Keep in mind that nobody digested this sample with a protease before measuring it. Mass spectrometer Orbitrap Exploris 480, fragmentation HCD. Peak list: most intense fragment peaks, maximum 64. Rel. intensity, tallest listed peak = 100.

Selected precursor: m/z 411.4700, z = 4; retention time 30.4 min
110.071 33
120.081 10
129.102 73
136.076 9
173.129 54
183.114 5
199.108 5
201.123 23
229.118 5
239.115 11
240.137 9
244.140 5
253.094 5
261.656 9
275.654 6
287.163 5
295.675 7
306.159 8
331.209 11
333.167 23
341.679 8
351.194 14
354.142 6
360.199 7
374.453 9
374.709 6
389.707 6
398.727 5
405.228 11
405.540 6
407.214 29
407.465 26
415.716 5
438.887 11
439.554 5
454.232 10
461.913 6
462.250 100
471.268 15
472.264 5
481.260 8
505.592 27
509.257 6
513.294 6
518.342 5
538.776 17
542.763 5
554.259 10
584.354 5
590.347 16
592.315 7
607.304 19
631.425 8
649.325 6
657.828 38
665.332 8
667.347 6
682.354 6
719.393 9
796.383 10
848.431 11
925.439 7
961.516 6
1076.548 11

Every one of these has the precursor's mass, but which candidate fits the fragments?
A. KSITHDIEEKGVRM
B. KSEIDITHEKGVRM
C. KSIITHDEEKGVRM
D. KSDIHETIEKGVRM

The peptide is KSITHDIEEKGVRM (A).

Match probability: 99%
Fragment annotation: 110.071: immonium H; 173.129: internal SI-CO; 183.114: internal SI-H2O; 199.108: b2-NH3; 201.123: internal SI; 229.118: internal DI; 239.115: internal TH; 253.094: internal HD; 275.654: b5-NH3^2; 287.163: y5-NH3^2; 295.675: y5^2; 306.159: y2; 333.167: b6-NH3^2; 341.679: b6^2; 351.194: y6-H2O^2; 354.142: internal THD; 360.199: y6^2; 389.707: b7-NH3^2; 405.228: y3; 407.214: precursor-NH3^4; 407.465: precursor-NH3^4 iso1; 415.716: y7-H2O^2; 438.887: y11^3; 454.232: b8-NH3^2; 462.250: y4; 481.260: y8^2; 505.592: y13^3; 538.776: y9^2; 590.347: y5; 607.304: y10^2; 657.828: y11^2; 665.332: b6-NH3; 682.354: b6; 719.393: y6; 848.431: y7; 961.516: y8; 1076.548: y9
Probably mixed in: SRLNLNNTVLSKRK (4+, m/z 411.50): 244.140: b2; 471.268: b4; 518.342: y4; 584.354: b5; 631.425: y5